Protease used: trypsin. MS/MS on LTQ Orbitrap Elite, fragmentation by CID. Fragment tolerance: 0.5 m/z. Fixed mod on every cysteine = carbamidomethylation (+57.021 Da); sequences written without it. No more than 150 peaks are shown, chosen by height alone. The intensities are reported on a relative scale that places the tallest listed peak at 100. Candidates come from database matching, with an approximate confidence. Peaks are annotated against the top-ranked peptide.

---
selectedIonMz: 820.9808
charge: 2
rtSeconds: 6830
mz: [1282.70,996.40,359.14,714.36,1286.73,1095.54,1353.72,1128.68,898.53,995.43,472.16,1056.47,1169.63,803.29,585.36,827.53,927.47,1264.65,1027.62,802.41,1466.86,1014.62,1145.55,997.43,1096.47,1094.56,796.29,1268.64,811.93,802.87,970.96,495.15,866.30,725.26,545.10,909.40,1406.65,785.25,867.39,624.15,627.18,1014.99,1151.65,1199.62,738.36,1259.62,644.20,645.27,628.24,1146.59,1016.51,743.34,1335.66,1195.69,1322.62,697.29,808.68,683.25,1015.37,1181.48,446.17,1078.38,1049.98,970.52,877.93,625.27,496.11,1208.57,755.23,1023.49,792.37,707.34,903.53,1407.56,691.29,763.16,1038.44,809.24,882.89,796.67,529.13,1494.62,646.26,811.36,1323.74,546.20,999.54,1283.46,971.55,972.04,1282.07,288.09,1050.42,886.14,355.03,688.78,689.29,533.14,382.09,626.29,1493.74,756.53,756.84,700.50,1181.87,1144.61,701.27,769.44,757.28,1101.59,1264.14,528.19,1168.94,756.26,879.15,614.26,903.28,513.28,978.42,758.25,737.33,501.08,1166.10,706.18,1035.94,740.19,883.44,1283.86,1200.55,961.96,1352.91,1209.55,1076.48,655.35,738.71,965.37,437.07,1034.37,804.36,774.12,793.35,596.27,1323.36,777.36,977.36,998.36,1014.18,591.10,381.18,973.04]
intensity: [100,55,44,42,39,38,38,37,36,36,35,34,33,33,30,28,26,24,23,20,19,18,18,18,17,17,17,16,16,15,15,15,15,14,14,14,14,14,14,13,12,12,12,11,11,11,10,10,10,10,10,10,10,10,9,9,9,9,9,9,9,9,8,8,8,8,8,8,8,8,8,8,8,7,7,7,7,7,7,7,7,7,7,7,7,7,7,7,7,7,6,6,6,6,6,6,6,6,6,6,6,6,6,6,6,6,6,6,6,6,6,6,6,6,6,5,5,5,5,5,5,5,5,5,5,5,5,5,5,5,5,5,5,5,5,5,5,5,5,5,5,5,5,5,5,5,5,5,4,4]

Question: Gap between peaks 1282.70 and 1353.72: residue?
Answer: A gap of 71.02 fits alanine (A), residue mass 71.04.

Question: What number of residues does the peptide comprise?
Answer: 16 residues.

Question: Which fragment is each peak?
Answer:
| m/z | ion |
|---|---|
| 288.09 | y2 |
| 359.14 | y3 |
| 472.16 | y4 |
| 585.36 | y5 |
| 714.36 | y6 |
| 827.53 | y7 |
| 898.53 | y8 |
| 1027.62 | y9 |
| 1128.68 | y10 |
| 1199.62 | y11 |
| 1286.73 | y12 |
| 513.28 | b6 |
| 614.26 | b7 |
| 743.34 | b8 |
| 927.47 | b10 |
| 1056.47 | b11 |
| 1169.63 | b12 |
| 1282.70 | b13 |
| 1353.72 | b14 |
| 1466.86 | b15 |
| 697.29 | y6-NH3 |
| 1268.64 | y12-H2O |
| 596.27 | b7-H2O |
| 725.26 | b8-H2O |
| 796.29 | b9-H2O |
| 909.40 | b10-H2O |
| 1038.44 | b11-H2O |
| 1151.65 | b12-H2O |
| 1264.65 | b13-H2O |
| 1335.66 | b14-H2O |
| 811.93 | precursor-H2O++ |
| 1200.55 | y11 isotope |

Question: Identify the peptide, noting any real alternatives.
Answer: GALISATEALELLALR (confident, 99%)

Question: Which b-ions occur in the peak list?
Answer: b6, b7, b8, b10, b11, b12, b13, b14 and b15.

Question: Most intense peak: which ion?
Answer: You are looking at b13 at m/z 1282.70, which corresponds to the first 13 residues (GALISATEALELL), charge 1+.

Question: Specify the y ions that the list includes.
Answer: y2, y3, y4, y5, y6, y7, y8, y9, y10, y11 and y12.

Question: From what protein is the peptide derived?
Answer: Double-strand break repair protein AddB (A4U53_21510, A0A179BT36, Rhizobium leguminosarum), residues 470 to 485; the same sequence is also encoded elsewhere (other genes: 6).